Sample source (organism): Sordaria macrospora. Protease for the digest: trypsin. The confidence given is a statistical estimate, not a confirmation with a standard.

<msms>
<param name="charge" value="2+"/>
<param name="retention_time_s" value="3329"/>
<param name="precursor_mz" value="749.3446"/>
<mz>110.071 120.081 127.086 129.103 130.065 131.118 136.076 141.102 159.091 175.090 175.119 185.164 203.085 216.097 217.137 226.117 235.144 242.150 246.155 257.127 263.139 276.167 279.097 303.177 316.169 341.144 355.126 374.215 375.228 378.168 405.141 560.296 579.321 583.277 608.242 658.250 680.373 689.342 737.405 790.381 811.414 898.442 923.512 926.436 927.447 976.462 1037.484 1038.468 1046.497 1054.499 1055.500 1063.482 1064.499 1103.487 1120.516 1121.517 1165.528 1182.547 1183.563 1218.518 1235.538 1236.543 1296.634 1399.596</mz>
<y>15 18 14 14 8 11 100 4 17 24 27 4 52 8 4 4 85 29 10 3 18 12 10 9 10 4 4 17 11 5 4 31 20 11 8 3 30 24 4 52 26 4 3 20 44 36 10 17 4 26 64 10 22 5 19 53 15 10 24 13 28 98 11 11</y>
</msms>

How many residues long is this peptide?
Length: 12 residues.

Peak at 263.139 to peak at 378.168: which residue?
Taking the difference yields 115.029, in agreement with aspartate (D), residue mass 115.027.

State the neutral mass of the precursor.
In daltons, 1496.675, from (m/z − 1.00728) × 2.

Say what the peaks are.
Y immonium 136.08
W immonium 159.09
y(1) 175.12
a(2) 235.14
b(2) 263.14
y(2) 303.18
y(3) 374.22
b(3) 378.17
y(4) 560.30
y(5) 689.34
y(6) 790.38
y(7) 976.46
y(8) 1063.48
y(9)-NH3 1103.49
y(9) 1120.52
y(10)-NH3 1218.52
y(10) 1235.54

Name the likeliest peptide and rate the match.
VYDGSWTEWAQR [99%]

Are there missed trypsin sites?
It has none.

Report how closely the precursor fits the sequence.
The calculated m/z equals 749.3415; accordingly, the error equals +4.1 ppm.

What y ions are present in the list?
y1, y2, y3, y4, y5, y6, y7, y8, y9 and y10.